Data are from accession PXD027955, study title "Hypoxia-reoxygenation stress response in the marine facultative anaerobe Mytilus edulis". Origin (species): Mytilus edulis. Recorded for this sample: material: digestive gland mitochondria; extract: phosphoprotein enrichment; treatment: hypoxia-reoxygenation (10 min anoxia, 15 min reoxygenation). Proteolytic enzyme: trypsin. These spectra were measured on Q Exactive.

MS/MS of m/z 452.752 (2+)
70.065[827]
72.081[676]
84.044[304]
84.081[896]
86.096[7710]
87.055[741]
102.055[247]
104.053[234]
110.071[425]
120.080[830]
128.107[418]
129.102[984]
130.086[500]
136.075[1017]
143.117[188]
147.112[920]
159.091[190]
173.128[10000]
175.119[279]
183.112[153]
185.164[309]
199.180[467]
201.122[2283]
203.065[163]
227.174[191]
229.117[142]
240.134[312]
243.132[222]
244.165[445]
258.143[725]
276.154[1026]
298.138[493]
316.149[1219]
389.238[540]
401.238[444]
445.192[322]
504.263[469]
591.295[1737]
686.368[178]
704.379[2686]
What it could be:
* SLLSDIEK, very strong, 99%
Mods: none
Chemical formula: C39H69N9O15
Intensity explained: 84%
Cleavages seen: 6 of 7
Protein match: Uncharacterized protein (MEDL_56639, A0A8S3UQH6)
Residues: 10-17
Species: Mytilus edulis
Neutral mass: 903.489 Da
Interpreted peaks: 84.044 is imm E-H2O, 84.081 is imm K-NH3, 86.096 is imm L/I, 102.055 is imm E, 129.102 is y1-H2O, 130.086 is y1-NH3, 147.112 is y1, 173.128 is a2, 183.112 is b2-H2O, 199.180 is internal-LL-CO, 201.122 is b2, 203.065 is internal-SD, 227.174 is internal-LL, 229.117 is internal-DI, 243.132 is internal-IE, 258.143 is y2-H2O, 276.154 is y2, 298.138 is internal-LSD-H2O, 316.149 is internal-LSD, 389.238 is y3, 401.238 is b4, 445.192 is internal-SDIE, 504.263 is y4, 591.295 is y5, 686.368 is y6-H2O, 704.379 is y6